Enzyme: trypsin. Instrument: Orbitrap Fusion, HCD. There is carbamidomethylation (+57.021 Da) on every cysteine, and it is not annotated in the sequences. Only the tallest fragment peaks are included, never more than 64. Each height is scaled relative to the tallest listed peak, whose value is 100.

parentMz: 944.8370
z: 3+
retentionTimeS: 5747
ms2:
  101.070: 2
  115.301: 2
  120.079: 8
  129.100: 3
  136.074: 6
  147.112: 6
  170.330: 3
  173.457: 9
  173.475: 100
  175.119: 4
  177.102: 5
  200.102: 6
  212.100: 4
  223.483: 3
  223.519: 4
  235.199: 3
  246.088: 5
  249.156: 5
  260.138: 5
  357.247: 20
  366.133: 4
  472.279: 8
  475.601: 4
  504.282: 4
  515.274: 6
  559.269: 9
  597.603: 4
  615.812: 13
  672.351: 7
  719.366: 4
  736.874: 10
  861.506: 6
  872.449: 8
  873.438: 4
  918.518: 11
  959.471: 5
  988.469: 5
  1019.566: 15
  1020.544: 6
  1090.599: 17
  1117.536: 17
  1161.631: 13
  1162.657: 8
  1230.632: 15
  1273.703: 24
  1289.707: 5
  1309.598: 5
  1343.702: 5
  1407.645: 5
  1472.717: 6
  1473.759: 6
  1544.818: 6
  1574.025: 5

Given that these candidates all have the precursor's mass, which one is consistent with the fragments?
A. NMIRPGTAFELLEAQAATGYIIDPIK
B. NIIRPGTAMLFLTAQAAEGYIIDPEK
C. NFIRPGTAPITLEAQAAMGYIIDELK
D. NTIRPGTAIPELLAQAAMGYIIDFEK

Answer: A

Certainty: very high
Peak annotations: {"101.07": "Q immonium", "120.08": "F immonium", "129.10": "y1-H2O", "136.07": "Y immonium", "147.11": "y1", "200.10": "int AQ", "246.09": "b2", "357.25": "y3", "472.28": "y4", "515.27": "b4", "559.27": "b10++", "615.81": "b11++", "672.35": "b12++", "736.87": "b13++", "861.51": "y7", "918.52": "y8", "1019.57": "y9", "1090.60": "y10", "1117.54": "b10", "1161.63": "y11", "1230.63": "b11", "1289.71": "y12", "1343.70": "b12", "1472.72": "b13"}